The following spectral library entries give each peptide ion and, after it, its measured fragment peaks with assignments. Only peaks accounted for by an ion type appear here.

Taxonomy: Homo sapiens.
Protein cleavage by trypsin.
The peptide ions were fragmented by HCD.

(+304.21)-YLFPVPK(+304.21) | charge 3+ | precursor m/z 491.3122
peak 120.081 / 100 Imm-F
peak 136.075 / 1 Imm-Y
peak 169.133 / 24 PV-CO internal
peak 197.128 / 4 PV internal
peak 217.133 / 1 FP-CO internal
peak 245.128 / 1 FP internal
peak 274.690 / 26 y_2^2+
peak 305.215 / 11 cleaved tag
peak 440.284 / 10 a_1
peak 451.321 / 34 y_1
peak 468.279 / 45 b_1
peak 548.373 / 93 y_2
peak 553.368 / 7 a_2
peak 581.362 / 87 b_2
peak 647.440 / 1 y_3
peak 700.436 / 16 a_3
peak 728.431 / 74 b_3
Match confidence: secure

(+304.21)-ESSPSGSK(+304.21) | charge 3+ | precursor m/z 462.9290
peak 117.066 / 4 SG-CO internal
peak 145.061 / 5 SG internal
peak 157.097 / 19 SP-CO internal
peak 167.081 / 11 SP-H2O internal
peak 185.092 / 12 SP internal
peak 224.103 / 7 PSG-H2O internal
peak 242.113 / 2 PSG internal
peak 260.674 / 2 y_2-H2O^2+
peak 269.680 / 8 y_2^2+
peak 289.185 / 6 y_3-H2O^2+
peak 305.215 / 13 cleaved tag
peak 381.227 / 3 y_5-H2O^2+
peak 390.233 / 6 y_5^2+
peak 406.262 / 6 a_1
peak 434.257 / 35 b_1
peak 451.320 / 48 y_1
peak 493.294 / 7 a_2
peak 503.279 / 23 b_2-H2O
peak 520.343 / 2 y_2-H2O
peak 521.289 / 50 b_2
peak 538.352 / 25 y_2
peak 577.362 / 8 y_3-H2O
peak 580.326 / 38 a_3
peak 590.310 / 51 b_3-H2O
peak 595.373 / 43 y_3
peak 608.321 / 100 b_3
peak 664.394 / 14 y_4-H2O
peak 682.405 / 45 y_4
peak 761.448 / 3 y_5-H2O
peak 779.457 / 3 y_5
peak 792.406 / 3 b_5
peak 849.426 / 2 b_6
Match confidence: secure

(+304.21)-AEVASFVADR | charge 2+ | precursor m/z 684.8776
peak 112.087 / 8 Imm-R-NH3
peak 120.081 / 24 Imm-F
peak 157.108 / 3 y_1-H2O
peak 158.092 / 11 y_1-NH3
peak 175.119 / 100 y_1
peak 273.119 / 8 y_2-NH3
peak 290.146 / 4 y_2
peak 305.215 / 4 cleaved tag
peak 344.156 / 8 y_3-NH3
peak 348.258 / 3 a_1
peak 361.183 / 6 y_3
peak 376.253 / 8 b_1
peak 405.213 / 4 VASF internal
peak 443.225 / 5 y_4-NH3
peak 460.251 / 5 y_4
peak 505.294 / 15 b_2
peak 604.363 / 12 b_3
peak 607.318 / 5 y_5
peak 675.400 / 11 b_4
peak 675.867 / 4 precursor-H2O^2+
peak 694.348 / 6 y_6
peak 744.421 / 14 b_5-H2O
peak 748.361 / 3 y_7-NH3
peak 762.432 / 20 b_5
peak 765.386 / 8 y_7
peak 864.454 / 20 y_8
peak 881.511 / 4 a_6
peak 891.489 / 10 b_6-H2O
peak 909.500 / 9 b_6
peak 993.496 / 11 y_9
peak 1008.563 / 4 b_7
Match confidence: secure